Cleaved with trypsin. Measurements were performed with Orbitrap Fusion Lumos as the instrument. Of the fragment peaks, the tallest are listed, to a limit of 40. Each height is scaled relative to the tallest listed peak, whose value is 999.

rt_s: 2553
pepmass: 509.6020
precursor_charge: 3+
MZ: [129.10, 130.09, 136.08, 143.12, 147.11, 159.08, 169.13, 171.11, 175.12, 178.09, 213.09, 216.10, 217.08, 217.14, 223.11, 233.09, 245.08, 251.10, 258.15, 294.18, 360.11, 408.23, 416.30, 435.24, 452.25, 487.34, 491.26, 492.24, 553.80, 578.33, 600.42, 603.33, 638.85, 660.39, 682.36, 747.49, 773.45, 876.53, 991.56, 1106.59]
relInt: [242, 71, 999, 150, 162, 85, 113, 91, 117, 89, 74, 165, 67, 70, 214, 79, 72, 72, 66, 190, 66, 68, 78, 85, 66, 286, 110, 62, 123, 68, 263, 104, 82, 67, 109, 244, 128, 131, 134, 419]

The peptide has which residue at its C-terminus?
K, lysine.

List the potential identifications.
YSAVDDEFLALRK
Confidence: confident

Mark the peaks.
129.10 (y(1)-H2O), 130.09 (y(1)-NH3), 136.08 (imm(Y)), 143.12 (int. AV-CO), 147.11 (y(1)), 159.08 (int. SA), 171.11 (int. AV), 217.08 (int. DE-CO), 223.11 (a(2)), 233.09 (b(2)-H2O), 245.08 (int. DE), 251.10 (b(2)), 258.15 (int. SAV), 360.11 (int. DDE), 416.30 (y(3)), 487.34 (y(4)), 553.80 (y(9)++), 600.42 (y(5)), 603.33 (y(10)++), 638.85 (y(11)++), 682.36 (y(12)++), 747.49 (y(6)), 876.53 (y(7)), 991.56 (y(8)), 1106.59 (y(9))

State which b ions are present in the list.
b2.